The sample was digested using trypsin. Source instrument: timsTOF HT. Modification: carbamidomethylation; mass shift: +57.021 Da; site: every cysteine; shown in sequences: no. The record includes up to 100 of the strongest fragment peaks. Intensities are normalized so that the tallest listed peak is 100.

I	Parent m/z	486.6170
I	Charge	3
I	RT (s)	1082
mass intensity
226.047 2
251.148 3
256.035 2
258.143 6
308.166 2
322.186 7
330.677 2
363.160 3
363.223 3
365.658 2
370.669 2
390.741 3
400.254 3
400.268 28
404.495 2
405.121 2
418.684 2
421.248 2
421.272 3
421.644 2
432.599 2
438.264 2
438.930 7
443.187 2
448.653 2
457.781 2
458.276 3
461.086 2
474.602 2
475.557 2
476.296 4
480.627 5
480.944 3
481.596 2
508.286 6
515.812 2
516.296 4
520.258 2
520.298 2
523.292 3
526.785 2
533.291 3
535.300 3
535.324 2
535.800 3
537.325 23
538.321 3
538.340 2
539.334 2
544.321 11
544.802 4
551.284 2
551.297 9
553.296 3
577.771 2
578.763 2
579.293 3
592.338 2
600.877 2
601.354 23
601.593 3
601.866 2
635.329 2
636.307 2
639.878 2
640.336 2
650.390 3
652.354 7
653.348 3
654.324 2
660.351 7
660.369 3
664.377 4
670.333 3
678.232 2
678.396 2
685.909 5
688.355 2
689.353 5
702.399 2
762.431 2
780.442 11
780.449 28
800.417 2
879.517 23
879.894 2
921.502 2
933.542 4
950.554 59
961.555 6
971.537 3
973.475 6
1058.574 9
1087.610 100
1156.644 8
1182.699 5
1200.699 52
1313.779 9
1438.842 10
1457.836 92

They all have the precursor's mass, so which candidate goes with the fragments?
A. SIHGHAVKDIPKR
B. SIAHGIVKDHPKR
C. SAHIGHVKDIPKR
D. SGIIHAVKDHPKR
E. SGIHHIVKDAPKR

Answer: D
Ion types: b and y; matched: 3 for A, 9 for B, 4 for C, 14 for D and 6 for E.

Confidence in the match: confident, 99%
Interpreted peaks: 400.268: y3, 537.325: y4, 652.354: y5, 780.449: y6, 879.517: y7, 950.554: y8, 1087.610: y9, 1200.699: y10, 1313.779: y11, 685.909: y12++, 258.143: b3, 508.286: b5, 678.396: b7, 1058.574: b10, 520.298: y4-NH3, 635.329: y5-NH3, 762.431: y6-H2O, 535.300: y9-H2O++, 535.800: y9-NH3++, 1182.699: y10-H2O, 592.338: y10-NH3++, 480.944: prec-NH3+++, 1457.836: prec, 322.186: int. IHA